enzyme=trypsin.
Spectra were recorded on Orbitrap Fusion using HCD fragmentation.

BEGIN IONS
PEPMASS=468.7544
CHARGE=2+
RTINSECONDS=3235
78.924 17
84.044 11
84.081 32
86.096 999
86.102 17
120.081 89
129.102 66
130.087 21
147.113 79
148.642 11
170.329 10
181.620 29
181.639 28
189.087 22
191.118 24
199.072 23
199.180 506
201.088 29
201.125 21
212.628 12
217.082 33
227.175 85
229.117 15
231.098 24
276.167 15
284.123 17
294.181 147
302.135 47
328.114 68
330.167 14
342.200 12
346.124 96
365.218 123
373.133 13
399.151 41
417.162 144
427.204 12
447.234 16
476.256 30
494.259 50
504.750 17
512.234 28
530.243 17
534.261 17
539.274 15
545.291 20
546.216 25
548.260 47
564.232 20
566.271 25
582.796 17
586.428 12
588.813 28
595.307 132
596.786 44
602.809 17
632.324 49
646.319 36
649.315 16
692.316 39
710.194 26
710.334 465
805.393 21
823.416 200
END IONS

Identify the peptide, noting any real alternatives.
LLDTEAFK (0.99)

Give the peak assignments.
immonium E-H2O (84.044), immonium K-NH3 (84.081), immonium L/I (86.096), immonium F (120.081), y1-H2O (129.102), y1-NH3 (130.087), y1 (147.113), int(DT-CO) (189.087), int(DT-H2O) (199.072), a2 (199.180), int(EA) (201.088), int(LD-CO) (201.125), int(DT) (217.082), b2 (227.175), int(LD) (229.117), int(TE) (231.098), int(TEA-H2O) (284.123), y2 (294.181), int(TEA) (302.135), int(DTE-H2O) (328.114), int(LDT) (330.167), b3 (342.200), int(DTE) (346.124), y3 (365.218), int(DTEA) (417.162), y4 (494.259), y5 (595.307), y6 (710.334), y7 (823.416)

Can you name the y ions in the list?
y1, y2, y3, y4, y5, y6 and y7.